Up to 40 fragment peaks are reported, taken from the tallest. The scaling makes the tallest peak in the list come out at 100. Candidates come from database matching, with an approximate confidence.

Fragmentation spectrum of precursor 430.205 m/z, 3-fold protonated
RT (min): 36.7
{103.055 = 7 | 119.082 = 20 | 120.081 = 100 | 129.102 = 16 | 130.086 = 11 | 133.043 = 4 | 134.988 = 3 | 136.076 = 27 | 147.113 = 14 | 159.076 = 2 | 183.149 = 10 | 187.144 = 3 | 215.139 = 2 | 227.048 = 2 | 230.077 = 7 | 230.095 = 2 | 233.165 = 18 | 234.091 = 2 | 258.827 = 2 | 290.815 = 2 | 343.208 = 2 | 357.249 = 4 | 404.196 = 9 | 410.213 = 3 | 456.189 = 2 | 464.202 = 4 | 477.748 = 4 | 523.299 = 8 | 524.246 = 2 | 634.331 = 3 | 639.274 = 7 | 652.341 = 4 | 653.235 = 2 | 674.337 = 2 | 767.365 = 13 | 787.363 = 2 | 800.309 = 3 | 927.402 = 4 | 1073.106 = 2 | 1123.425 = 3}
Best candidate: FLTC(+57.02)DEYRGK
Match confidence: 0.99
Modified residues: carbamidomethylation on C4; Theoretical neutral mass: 1287.5918 Da; Backbone bonds with an ion: 5 of 9; From protein: Inositol 1,4,5-trisphosphate-gated calcium channel ITPR3 (Itpr3, P70227); Organism: Mus musculus; Measured neutral mass: 1287.593 Da
Interpreted peaks: 147.11 is y1, 523.30 is y4, 652.34 is y5, 767.37 is y6, 927.40 is y7, 464.20 is y7^2+, 129.10 is y1-18, 130.09 is y1-17, 343.21 is y3-17, 634.33 is y5-18, 233.17 is a2, 187.14 is int. LT-28, 215.14 is int. LT, 120.08 is F immonium, 133.04 is C(cam) immonium, 136.08 is Y immonium

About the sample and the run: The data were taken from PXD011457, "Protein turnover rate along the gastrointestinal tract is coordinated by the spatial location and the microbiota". Sample source (organism): Mus musculus. Recorded for this sample: fraction: SAX fraction pH 11. Digestion was done with trypsin. Fragment ions were generated by HCD.